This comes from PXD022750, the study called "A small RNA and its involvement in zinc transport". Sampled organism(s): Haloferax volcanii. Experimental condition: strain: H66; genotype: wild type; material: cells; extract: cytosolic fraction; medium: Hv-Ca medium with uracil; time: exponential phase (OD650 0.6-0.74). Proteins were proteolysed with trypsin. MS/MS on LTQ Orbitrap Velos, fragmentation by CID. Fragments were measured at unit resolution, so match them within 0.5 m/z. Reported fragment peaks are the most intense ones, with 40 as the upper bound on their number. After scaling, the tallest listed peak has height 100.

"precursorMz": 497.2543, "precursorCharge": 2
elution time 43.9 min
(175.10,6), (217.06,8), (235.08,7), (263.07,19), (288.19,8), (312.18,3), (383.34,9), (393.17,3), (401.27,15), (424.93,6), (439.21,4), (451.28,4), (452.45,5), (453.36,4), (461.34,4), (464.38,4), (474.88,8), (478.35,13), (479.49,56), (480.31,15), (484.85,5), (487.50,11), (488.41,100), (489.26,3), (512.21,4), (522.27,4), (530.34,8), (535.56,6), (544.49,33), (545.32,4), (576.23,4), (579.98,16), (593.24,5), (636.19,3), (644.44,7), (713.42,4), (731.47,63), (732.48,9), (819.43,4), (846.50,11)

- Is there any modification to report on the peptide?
  None.

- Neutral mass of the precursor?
  It is 992.494 Da, since (m/z − 1.00728) × 2 gives that value.

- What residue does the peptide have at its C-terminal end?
  Arginine, i.e. R.

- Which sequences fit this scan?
  FDSNELLR (confidence 0.99)

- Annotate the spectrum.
  175.10 [y1]; 235.08 [a2]; 263.07 [b2]; 288.19 [y2]; 383.34 [y3-H2O]; 401.27 [y3]; 488.41 [p-H2O++]; 530.34 [y4]; 576.23 [b5-NH3]; 593.24 [b5]; 644.44 [y5]; 713.42 [y6-H2O]; 731.47 [y6]; 732.48 [y6 isotope]; 819.43 [b7]; 846.50 [y7]

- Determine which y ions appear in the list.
  y1, y2, y3, y4, y5, y6 and y7.